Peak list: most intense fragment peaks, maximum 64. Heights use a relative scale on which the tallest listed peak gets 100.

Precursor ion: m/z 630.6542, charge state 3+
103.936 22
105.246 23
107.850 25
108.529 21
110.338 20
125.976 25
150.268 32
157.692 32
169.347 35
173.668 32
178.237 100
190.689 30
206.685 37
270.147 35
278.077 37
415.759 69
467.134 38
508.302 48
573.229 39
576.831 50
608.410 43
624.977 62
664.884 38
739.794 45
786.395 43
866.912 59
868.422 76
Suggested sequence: [TMT6plex]-K[TMT6plex]NEANHC[Carbamidomethyl]VC[Carbamidomethyl]GSR (90%)
Theoretical neutral mass: 1888.9402 Da
Share of listed intensity explained: 24%
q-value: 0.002
Protein: Pregnancy zone protein-like (PZP, A0ABI7YCX2)
Measured neutral mass: 1888.941 Da
Order not shown by the fragments: K1-E3, A4-N5, C7-C9, G10-R12
Peak annotations: 415.76 b3++; 508.30 b5++; 576.83 b6++; 786.40 b9++; 624.98 prec-NH3+++

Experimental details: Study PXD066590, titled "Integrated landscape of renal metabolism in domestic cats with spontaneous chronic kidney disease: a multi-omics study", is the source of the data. Biological source: Felis catus. Sample details: material: kidney medulla. The digesting enzyme was trypsin. The instrument was Orbitrap Fusion Lumos.